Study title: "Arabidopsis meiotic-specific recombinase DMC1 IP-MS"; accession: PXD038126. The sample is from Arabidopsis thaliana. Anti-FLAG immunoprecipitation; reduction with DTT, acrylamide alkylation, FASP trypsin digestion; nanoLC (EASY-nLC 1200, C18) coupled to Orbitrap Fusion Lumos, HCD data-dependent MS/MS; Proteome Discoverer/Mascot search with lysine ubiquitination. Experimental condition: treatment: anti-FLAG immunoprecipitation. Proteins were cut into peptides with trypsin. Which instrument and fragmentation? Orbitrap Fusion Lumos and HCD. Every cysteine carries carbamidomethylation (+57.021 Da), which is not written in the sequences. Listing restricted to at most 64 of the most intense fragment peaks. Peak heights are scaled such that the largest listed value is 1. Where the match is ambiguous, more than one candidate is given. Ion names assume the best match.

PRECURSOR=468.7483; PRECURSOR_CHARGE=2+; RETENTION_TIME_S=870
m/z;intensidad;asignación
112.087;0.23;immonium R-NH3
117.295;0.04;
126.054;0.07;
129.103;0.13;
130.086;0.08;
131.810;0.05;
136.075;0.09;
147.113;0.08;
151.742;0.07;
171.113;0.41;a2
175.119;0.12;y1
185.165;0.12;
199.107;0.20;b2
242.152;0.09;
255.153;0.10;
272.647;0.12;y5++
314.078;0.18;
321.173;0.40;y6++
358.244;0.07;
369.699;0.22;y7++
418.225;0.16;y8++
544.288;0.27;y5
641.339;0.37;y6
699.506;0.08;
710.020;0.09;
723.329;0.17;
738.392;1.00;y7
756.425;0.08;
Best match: TPPPPGQSR 98%
Molecular formula: C40H65N13O13 | Theoretical neutral mass: 935.4825 Da | Error: -0.5 ppm | Matched intensity: 69% | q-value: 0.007 | Precursor neutral mass: 935.482 Da | Stretches of unproven order: P5-S8